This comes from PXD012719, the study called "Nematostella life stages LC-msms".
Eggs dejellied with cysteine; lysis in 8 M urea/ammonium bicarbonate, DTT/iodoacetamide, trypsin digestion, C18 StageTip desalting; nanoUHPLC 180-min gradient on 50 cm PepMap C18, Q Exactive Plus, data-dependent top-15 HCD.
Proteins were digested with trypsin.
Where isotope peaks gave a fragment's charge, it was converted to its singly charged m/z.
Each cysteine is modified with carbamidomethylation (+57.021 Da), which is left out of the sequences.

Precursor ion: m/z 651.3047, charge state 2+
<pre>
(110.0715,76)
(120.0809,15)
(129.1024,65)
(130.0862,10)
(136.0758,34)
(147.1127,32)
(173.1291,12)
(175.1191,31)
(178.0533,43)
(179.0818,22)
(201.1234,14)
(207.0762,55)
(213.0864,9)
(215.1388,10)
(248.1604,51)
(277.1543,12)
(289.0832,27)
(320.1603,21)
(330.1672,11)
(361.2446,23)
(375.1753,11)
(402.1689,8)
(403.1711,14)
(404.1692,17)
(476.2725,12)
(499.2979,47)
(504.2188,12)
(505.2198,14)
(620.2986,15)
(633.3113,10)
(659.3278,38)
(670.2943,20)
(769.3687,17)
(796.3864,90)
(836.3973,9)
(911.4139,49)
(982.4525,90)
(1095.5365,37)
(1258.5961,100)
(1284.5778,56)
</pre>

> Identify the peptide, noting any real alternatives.
1) (+43.01)-YIADHCPNLR (confidence 90%)

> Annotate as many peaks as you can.
H immonium: 110.0715
Y immonium: 136.0758
y1: 175.1191
a1: 179.0818
b1: 207.0762
b2: 320.1603
y5(2+): 330.1672
y4: 499.2979
y5: 659.3278
y6: 796.3864
y7: 911.4139
y8: 982.4525
y9: 1095.5365

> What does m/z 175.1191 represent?
The ion at m/z 175.1191 is y1, corresponding to the last residue (R), charge 1+.

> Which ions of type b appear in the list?
b1 and b2.

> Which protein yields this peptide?
RING-type E3 ubiquitin transferase (NEMVEDRAFT_v1g244505, A7SDG7), residues 630 to 639.

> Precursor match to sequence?
The m/z calculates to 651.3064, so the error is -2.6 ppm.